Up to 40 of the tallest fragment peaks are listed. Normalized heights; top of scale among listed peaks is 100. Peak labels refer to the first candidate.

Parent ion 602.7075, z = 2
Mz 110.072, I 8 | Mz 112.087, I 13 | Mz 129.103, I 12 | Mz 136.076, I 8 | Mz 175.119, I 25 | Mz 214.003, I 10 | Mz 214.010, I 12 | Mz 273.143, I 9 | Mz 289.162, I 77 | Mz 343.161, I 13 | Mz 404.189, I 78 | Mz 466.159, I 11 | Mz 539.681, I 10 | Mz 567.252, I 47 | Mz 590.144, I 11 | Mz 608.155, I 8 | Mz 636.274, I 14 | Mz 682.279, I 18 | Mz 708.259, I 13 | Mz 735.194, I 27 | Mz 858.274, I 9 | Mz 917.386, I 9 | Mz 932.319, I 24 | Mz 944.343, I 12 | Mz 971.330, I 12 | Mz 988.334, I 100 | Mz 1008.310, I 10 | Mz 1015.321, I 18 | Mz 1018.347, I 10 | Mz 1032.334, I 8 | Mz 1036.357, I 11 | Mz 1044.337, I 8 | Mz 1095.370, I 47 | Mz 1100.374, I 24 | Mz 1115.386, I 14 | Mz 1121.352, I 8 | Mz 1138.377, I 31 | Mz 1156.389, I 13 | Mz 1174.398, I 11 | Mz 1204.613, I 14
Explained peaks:
  175.119 y1 +R
  289.162 y3 +GG
  404.189 y4 +D
  567.252 y5 +Y
  735.194 y6 +D[Cation:Fe]
  466.159 y8++ +PV
  1018.347 y9 +S
  112.087 Imm-R-NH3
  136.076 Imm-Y
Sequence: GESPVDYDGGR plus an iron(III) ion in place of three protons (+52.911 Da), site not determined
Match probability: 0.90
Other contenders: none
Source protein: Protein disulfide-isomerase A6 (PDIA6, Q15084)
Observed mass: 1203.400 Da

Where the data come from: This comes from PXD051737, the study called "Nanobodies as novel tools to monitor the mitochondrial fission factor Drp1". Origin (species): Homo sapiens. Peptides were generated by digestion with trypsin. Spectra from Q Exactive HF. Charge deconvolution was applied to those fragments whose charge was readable.